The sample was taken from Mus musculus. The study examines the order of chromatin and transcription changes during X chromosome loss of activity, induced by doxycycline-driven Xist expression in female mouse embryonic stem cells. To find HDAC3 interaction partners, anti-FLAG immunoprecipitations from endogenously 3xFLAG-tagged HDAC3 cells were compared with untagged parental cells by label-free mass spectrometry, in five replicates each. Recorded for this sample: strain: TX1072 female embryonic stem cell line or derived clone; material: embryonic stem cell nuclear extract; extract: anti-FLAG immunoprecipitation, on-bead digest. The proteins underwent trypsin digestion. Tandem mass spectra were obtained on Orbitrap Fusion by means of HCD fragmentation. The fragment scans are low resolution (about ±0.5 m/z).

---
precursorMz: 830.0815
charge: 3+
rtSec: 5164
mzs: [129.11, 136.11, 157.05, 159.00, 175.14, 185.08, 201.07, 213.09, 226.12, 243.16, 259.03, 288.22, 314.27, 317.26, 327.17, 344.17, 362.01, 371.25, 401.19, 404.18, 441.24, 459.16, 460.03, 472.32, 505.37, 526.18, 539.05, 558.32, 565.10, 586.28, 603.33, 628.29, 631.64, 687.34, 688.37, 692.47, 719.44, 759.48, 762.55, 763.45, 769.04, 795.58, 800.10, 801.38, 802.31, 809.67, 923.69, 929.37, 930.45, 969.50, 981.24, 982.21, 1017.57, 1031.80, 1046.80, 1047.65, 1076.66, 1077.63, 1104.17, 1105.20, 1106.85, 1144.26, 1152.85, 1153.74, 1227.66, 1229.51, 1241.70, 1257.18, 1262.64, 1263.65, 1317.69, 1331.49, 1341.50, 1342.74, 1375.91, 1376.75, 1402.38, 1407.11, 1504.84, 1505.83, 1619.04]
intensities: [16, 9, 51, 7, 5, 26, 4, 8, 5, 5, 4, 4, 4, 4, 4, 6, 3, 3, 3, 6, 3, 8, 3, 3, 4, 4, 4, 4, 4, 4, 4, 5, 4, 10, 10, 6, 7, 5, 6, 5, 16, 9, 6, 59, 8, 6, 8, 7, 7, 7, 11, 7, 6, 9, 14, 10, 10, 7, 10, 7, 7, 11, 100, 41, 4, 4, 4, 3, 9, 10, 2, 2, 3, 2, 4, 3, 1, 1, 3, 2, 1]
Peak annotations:
317.26: y3 +GLK
404.18: y4 +S
505.37: y5 +T
719.44: y7 +TI
1076.66: y10 +DNK
1262.64: y11 +W
1375.91: y12 +L
1504.84: y13 +E
809.67: y14^2 +I
923.69: y16^2 +ID
981.24: y17^2 +D
1046.80: y18^2 +M
1104.17: y19^2 +D
1152.85: y20^2 +P
769.04: y20^3
801.38: y21^3 +P
185.08: b2 +SP
129.11: y1-H2O
243.16: y2-NH3
157.05: a2
159.00: imm W
1077.63: y10 iso1
1376.75: y12 iso1
1505.83: y13 iso1
Candidate: SPPDMDIDIELWDNKTITSGLK, confident
Formula: C109H174N26O38S; Precursor mass error: +0.9 ppm; Explained intensity: 54%; Bonds covered: 15 of 21; Protein: Rho GTPase-activating protein 42 (Arhgap42, B2RQE8); Protein positions: 403-424; Residues whose order the peaks leave open: I7-D8, D13-K15, T16-I17, G20-K22